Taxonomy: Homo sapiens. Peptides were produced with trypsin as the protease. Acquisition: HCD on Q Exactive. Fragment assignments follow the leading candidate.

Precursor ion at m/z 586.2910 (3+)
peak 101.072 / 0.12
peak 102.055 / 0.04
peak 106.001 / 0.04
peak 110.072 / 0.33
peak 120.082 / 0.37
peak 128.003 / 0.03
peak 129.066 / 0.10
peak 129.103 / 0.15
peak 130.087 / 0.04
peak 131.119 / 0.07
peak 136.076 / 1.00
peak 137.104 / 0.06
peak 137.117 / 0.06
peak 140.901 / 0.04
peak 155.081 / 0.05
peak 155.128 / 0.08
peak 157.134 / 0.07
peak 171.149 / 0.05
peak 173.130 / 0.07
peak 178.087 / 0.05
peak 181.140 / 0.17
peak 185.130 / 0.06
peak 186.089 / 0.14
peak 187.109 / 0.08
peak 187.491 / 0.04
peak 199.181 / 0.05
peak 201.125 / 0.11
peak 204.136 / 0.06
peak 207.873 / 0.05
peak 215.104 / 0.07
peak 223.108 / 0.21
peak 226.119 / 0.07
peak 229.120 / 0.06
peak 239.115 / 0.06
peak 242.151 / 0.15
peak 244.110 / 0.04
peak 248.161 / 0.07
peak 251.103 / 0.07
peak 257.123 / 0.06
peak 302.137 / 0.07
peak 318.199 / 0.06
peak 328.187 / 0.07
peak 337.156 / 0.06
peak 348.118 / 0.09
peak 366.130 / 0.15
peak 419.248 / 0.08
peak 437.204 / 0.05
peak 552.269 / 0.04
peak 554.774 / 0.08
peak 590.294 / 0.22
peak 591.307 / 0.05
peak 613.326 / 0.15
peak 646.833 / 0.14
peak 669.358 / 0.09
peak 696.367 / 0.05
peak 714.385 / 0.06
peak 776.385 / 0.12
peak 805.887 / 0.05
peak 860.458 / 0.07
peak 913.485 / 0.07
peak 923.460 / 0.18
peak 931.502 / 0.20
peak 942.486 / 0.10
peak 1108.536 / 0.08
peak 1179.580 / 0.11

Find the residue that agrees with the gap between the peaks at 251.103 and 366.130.
It works out to 115.027, which fits aspartate (D) (residue mass 115.027).

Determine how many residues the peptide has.
15 residues in total.

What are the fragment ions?
  101.072 immonium Q
  110.072 immonium H
  120.082 immonium F
  129.066 internal AG
  136.076 immonium Y
  157.134 internal IA-CO
  181.140 y1
  185.130 internal IA
  186.089 internal GQ
  187.109 internal DV-CO
  201.125 y3-H2O++
  215.104 internal DV
  223.108 a2
  239.115 internal HT
  242.151 internal IAG
  251.103 b2
  257.123 internal AGQ
  302.137 internal SDV
  318.199 y2
  328.187 internal DVI
  348.118 b3-H2O
  366.130 b3
  419.248 y3
  554.774 y9++
  590.294 y10++
  613.326 y5
  646.833 y11++
  696.367 y12++
  776.385 y6
  923.460 y7
  1108.536 y9
  1179.580 y10

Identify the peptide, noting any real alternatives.
YSDVIAGQFYGHTHR(+6), 99%

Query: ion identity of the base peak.
The peak at m/z 136.076 comes from immonium Y, that is, the immonium ion of tyrosine.